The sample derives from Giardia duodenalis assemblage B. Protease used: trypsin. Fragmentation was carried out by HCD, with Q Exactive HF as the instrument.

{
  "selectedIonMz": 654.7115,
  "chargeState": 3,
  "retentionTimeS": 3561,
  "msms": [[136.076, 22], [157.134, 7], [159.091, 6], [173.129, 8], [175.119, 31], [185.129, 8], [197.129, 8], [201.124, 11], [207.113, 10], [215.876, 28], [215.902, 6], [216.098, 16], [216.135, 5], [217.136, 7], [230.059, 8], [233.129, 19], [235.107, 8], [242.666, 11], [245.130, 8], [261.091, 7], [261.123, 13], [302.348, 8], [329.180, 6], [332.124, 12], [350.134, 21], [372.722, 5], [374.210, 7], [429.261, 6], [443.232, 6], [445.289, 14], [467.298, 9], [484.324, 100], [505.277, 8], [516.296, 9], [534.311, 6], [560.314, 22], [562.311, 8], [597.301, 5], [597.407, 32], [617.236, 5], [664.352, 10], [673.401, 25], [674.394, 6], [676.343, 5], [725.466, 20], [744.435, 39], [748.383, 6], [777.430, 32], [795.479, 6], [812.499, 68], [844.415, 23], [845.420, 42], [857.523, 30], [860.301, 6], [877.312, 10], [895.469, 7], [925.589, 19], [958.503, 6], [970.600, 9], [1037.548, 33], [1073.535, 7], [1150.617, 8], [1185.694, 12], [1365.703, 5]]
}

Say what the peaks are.
175.119,y1+
484.324,y4+
242.666,y4++
597.407,y5+
725.466,y6+
812.499,y7+
925.589,y8+
1185.694,y10+
216.135,b2+
664.352,b6+
777.430,b7+
1037.548,b9+
1150.617,b10+
1365.703,b12+
467.298,y4-NH3+
795.479,y7-NH3+
173.129,int(LS-CO)
197.129,int(PV)
201.124,int(LS)
216.098,int(SQ)
233.129,int(PY-CO)
245.130,int(PF)
261.123,int(PY)
329.180,int(LSQ)
374.210,int(LPY)
505.277,int(PFFL)
136.076,Y immonium

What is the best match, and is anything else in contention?
SKGPFFLPYLSQLPVIR 99%

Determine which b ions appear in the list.
b2, b6, b7, b9, b10 and b12.

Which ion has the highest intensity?
m/z 484.324, ion y4+, the last 4 residues (PVIR), charge 1+.